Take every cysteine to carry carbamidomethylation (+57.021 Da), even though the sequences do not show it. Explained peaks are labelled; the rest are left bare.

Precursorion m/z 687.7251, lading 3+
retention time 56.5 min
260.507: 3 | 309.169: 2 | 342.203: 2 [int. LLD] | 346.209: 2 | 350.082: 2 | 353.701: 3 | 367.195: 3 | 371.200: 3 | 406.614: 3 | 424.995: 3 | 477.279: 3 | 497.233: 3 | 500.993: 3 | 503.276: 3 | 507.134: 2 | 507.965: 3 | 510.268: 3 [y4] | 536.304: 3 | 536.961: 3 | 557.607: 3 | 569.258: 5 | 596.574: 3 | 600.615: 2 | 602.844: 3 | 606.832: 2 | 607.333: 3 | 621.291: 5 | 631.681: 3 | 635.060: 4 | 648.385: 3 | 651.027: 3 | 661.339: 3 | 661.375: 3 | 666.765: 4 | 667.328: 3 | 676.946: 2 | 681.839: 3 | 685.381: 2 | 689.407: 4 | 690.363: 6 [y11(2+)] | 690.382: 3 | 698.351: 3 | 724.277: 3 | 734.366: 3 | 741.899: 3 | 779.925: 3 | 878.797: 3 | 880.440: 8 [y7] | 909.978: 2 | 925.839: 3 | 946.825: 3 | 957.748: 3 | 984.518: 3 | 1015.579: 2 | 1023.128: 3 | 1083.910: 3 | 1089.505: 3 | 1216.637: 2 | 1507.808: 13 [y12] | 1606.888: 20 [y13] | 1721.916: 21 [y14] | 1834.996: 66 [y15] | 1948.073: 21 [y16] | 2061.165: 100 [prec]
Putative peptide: ILLDVKTRLEQEIATYR
Assignment confidence: 99%
Modified residues: none
Elemental formula: C92H157N25O28
Calculated mass: 2060.1630 Da
Matched intensity: 63%
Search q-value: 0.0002
Neutral mass: 2060.153 Da

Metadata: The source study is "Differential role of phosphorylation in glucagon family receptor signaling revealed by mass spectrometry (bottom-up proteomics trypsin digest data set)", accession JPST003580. The sample comes from Homo sapiens. The study asks which C-terminal tail residues of glucagon-family class B1 GPCRs (GCGR, GIPR, GLP-1R) become phosphorylated after agonist stimulation. In this bottom-up dataset, HEK293-derived cells transiently expressing FLAG-tagged GCGR or GIPR were stimulated for 10 min with 1 µM native peptide agonist or DMSO vehicle. In a further GCGR experiment, cells were treated with a biotinylated agonist or antagonist and the receptor was enriched on streptavidin. Receptors were immunoprecipitated or enriched and digested with trypsin for phosphopeptide quantification. Experimental condition: strain: FreeStyle 293-F; material: cells; treatment: vehicle (DMSO); time: 10 min. Digestion of the proteins employed trypsin.